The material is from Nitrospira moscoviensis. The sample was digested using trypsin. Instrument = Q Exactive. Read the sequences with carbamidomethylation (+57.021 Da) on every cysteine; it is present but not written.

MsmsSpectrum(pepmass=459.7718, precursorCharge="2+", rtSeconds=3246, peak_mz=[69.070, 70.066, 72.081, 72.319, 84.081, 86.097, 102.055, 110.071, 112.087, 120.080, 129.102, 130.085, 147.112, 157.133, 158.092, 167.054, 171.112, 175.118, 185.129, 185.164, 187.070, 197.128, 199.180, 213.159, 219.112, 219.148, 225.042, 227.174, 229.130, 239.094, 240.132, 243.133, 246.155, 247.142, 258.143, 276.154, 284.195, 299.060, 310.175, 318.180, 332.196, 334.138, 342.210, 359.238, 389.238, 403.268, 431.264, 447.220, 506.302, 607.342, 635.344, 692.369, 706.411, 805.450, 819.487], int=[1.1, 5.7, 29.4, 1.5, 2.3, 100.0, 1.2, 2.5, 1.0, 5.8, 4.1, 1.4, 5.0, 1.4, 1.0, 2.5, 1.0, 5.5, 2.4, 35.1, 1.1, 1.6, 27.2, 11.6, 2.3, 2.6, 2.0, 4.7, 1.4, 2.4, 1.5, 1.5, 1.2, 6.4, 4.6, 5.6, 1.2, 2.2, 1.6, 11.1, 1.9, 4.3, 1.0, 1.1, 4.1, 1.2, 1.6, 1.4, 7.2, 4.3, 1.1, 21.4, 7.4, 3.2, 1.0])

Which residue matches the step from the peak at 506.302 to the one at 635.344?
A residue mass of 129.043, that of glutamate (E), matches the observed gap of 129.042.

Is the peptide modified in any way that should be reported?
No modifications to list.

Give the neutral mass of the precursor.
The value is 917.529 Da, the product of (m/z − 1.00728) and 2.

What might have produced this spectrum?
- LLGEFIAR: 99%

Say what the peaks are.
86.097 L/I immonium | 102.055 E immonium | 112.087 R-NH3 immonium | 120.080 F immonium | 157.133 internal-IA-CO | 158.092 y1-NH3 | 171.112 internal-LG | 175.118 y1 | 185.129 internal-IA | 187.070 internal-GE | 199.180 a2 | 227.174 b2 | 229.130 y2-NH3 | 246.155 y2 | 284.195 b3 | 318.180 y5++ | 332.196 internal-FIA | 334.138 internal-GEF | 342.210 y3-NH3 | 359.238 y3 | 447.220 internal-LGEF | 506.302 y4 | 635.344 y5 | 692.369 y6 | 805.450 y7
Looks chimeric with: VIVFALEK (2+, m/z 459.78): 147.112 y1 | 213.159 b2 | 276.154 y2 | 389.238 y3 | 607.342 y5 | 706.411 y6 | 819.487 y7